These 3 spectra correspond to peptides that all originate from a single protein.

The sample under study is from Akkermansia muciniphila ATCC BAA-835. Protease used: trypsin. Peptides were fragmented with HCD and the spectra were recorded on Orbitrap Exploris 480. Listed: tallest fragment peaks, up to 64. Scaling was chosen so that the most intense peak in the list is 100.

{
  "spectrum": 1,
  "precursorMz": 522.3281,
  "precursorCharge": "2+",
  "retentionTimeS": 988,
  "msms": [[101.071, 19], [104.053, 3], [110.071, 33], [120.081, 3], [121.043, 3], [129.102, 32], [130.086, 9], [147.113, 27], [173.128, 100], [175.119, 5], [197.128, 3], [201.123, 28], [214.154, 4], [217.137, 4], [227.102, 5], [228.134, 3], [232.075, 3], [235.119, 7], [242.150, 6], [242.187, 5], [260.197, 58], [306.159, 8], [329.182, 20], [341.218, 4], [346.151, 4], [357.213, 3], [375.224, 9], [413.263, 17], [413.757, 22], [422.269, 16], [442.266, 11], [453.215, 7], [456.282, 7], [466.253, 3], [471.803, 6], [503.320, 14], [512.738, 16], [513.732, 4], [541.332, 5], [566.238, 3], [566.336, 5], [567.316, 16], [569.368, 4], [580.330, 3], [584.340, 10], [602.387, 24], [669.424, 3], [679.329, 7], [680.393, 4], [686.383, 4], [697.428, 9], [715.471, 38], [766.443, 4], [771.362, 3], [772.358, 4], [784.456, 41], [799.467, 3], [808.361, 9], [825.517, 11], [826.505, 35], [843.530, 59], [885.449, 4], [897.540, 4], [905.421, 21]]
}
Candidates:
1. TVQLVKDIK, very high, 99%
Fragment assignments: y1 at 147.113, y2 at 260.197, y3 at 375.224, y4 at 503.320, y5 at 602.387, y6 at 715.471, y7 at 843.530, y7++ at 422.269, y8++ at 471.803, b2 at 201.123, b3 at 329.182, b4 at 442.266, b5 at 541.332, b6 at 669.424, b7 at 784.456, b8 at 897.540, y1-H2O at 129.102, y1-NH3 at 130.086, y2-H2O at 242.187, y3-H2O at 357.213, y7-H2O at 825.517, y7-NH3 at 826.505, y7-H2O++ at 413.263, y7-NH3++ at 413.757, b7-H2O at 766.443, a2 at 173.128, int(QL-CO) at 214.154, int(VQ) at 228.134, int(QL) at 242.150, int(VQL) at 341.218, int(LVKD) at 456.282, Q immonium at 101.071

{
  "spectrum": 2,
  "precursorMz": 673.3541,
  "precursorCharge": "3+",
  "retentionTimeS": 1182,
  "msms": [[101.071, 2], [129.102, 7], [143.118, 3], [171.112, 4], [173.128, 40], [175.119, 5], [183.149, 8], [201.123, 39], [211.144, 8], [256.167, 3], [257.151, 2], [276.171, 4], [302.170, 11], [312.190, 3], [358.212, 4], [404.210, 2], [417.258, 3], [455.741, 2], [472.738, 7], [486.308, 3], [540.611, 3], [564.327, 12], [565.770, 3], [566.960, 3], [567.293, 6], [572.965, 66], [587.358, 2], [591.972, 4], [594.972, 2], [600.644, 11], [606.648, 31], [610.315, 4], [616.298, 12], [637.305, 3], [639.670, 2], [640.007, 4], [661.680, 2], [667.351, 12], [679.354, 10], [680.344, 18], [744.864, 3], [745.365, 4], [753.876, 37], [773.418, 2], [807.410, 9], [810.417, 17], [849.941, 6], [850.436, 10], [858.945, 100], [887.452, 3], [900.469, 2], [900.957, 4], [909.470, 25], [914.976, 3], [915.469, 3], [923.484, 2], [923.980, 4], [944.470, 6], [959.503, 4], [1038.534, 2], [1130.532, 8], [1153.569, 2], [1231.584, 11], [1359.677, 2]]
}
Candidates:
1. SLTPLFKTGEHQDFKNR, very high, 99%
Fragment assignments: y1 at 175.119, y3 at 417.258, y4 at 564.327, y5 at 679.354, y6 at 807.410, y6++ at 404.210, y7 at 944.470, y7++ at 472.738, y9 at 1130.532, y9++ at 565.770, y10 at 1231.584, y10++ at 616.298, y11 at 1359.677, y11++ at 680.344, y12++ at 753.876, y13++ at 810.417, y14++ at 858.945, y14+++ at 572.965, y15++ at 909.470, y15+++ at 606.648, b2 at 201.123, b3 at 302.170, y12-H2O++ at 744.864, y12-NH3++ at 745.365, y14-H2O++ at 849.941, y14-NH3++ at 850.436, y15-H2O++ at 900.469, y15-NH3++ at 900.957, a2 at 173.128, parent-H2O+++ at 667.351, int(PL-CO) at 183.149, int(PL) at 211.144, int(FK) at 276.171, int(LTP) at 312.190, int(PLF) at 358.212, int(PLFK) at 486.308, int(PLFKT) at 587.358, Q immonium at 101.071

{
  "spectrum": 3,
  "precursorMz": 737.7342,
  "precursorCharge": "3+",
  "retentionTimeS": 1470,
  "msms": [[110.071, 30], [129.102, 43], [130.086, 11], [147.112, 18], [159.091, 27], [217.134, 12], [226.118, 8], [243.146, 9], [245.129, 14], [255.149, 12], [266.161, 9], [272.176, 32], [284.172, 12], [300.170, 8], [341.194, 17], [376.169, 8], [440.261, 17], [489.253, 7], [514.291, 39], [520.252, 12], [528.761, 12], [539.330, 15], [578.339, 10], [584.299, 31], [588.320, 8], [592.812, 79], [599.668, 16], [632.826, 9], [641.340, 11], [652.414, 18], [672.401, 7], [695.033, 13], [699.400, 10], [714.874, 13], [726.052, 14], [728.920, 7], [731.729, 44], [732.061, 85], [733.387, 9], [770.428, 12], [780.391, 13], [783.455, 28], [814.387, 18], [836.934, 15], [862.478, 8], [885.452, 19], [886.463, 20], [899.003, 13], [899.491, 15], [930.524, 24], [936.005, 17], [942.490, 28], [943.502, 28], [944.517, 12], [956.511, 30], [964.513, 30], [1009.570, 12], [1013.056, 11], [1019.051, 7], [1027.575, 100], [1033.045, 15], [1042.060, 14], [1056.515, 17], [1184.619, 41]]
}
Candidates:
1. WLDQRDKNKPFMLVVGHK, very high, 99%
Fragment assignments: y1 at 147.112, y2 at 284.172, y3 at 341.194, y4 at 440.261, y5 at 539.330, y6 at 652.414, y7 at 783.455, y8 at 930.524, y9 at 1027.575, y9++ at 514.291, y10++ at 578.339, y12++ at 699.400, y15++ at 899.003, y15+++ at 599.668, y16++ at 956.511, y17++ at 1013.056, b2 at 300.170, b6 at 814.387, b8 at 1056.515, b8++ at 528.761, b9 at 1184.619, b9++ at 592.812, b10++ at 641.340, b11++ at 714.874, b12++ at 780.391, b13++ at 836.934, b14++ at 886.463, b15++ at 936.005, b16++ at 964.513, b17++ at 1033.045, y1-H2O at 129.102, y1-NH3 at 130.086, y2-H2O at 266.161, b8-NH3++ at 520.252, b9-NH3++ at 584.299, b10-NH3++ at 632.826, a2 at 272.176, parent-H2O+++ at 731.729, parent-NH3+++ at 732.061, int(PF-CO) at 217.134, int(KN) at 243.146, int(PF) at 245.129, int(PFM) at 376.169, int(PFML) at 489.253, int(PFMLV) at 588.320, H immonium at 110.071, W immonium at 159.091

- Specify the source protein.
  Sulfatase (Amuc_1033, B2UQX4).

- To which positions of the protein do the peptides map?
  WLDQRDKNKPFMLVVGHK (201-218), TVQLVKDIK (328-336), SLTPLFKTGEHQDFKNR (463-479).

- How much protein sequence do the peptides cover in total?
  8% coverage, from 44 of 581 residues.